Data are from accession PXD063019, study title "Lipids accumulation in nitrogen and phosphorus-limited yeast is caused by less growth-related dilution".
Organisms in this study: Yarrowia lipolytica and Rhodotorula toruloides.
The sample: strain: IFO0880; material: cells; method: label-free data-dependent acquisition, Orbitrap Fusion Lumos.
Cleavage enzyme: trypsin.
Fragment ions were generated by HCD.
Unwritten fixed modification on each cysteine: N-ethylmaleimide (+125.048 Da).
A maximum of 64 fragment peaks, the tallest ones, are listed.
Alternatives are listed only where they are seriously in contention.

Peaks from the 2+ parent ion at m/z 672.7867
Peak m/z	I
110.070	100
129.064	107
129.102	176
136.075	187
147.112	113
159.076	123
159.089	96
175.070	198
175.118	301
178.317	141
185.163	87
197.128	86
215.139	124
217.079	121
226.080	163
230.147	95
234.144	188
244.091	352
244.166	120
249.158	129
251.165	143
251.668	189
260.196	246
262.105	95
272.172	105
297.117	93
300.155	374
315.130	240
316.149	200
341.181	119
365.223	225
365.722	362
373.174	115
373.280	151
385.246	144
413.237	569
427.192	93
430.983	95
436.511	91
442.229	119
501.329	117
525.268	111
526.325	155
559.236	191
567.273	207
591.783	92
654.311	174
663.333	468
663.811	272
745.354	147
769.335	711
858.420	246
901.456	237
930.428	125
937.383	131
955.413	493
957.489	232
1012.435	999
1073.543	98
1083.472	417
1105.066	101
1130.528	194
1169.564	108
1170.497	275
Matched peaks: y1-18 129.102 | y1 147.112 | imm. W 159.089 | b2 175.070 | y2 234.144 | b3-18 244.091 | b3 262.105 | b4-18 315.130 | y5 567.273 | y7 769.335 | y8 955.413 | y9 1012.435 | y10 1083.472 | y11 1170.497
Plausible peptides: {"SSSAGWSDFADSK": "very strong, 99%"}
Molecular formula: C57H81N15O23 | Monoisotopic mass: 1343.5630 Da | Share of listed intensity explained: 35% | Bond coverage: 8 of 12 | Neutral mass: 1343.559 Da